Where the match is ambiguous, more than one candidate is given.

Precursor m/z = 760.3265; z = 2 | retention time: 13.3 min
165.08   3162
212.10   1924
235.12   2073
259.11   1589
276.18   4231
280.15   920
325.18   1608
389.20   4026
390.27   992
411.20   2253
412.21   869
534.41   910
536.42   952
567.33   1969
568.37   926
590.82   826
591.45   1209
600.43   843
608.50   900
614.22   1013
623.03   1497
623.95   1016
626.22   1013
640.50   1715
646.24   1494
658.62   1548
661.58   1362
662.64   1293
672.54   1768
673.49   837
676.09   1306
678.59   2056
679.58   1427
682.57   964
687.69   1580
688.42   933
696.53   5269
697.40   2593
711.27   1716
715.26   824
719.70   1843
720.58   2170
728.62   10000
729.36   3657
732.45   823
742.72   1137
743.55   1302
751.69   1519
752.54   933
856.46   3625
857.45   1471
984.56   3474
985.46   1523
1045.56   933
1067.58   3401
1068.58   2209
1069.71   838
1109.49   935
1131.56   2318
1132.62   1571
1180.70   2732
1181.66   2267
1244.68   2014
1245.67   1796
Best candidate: M[Oxidation]QLM[Oxidation]QC[Carbamidomethyl]ERPHAS
How sure: 0.99
Other contenders: n/a
Formula: C59H98N20O21S3; Calculated mass: 1518.6378 Da; Mass error: +0.5 ppm; Backbone bonds with an ion: 8 of 11; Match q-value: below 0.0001; Organism: Toxoplasma gondii; Neutral mass: 1518.638 Da; Residues whose order the peaks leave open: M1-Q2, P9-H10, A11-S12
Fragment assignments:
259.11: b(2)-NH3
276.18: b(2)
389.20: b(3)
390.27: b(3) isotope
411.20: y(4)
412.21: y(4) isotope
536.42: b(4)
567.33: y(5)
568.37: y(5) isotope
623.03: y(10)++
672.54: b(10)++
696.53: y(6)
697.40: y(6) isotope
751.69: precursor-H2O++
856.46: y(7)
857.45: y(7) isotope
984.56: y(8)
985.46: y(8) isotope
1109.49: b(8)
1131.56: y(9)
1132.62: y(9) isotope
1244.68: y(10)
1245.67: y(10) isotope

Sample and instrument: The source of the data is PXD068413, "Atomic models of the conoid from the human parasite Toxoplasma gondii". Sample species: Toxoplasma gondii. Proteins were digested with trypsin. The data come from Orbitrap Eclipse. Low-resolution MS/MS; allow 0.5 m/z on fragment masses.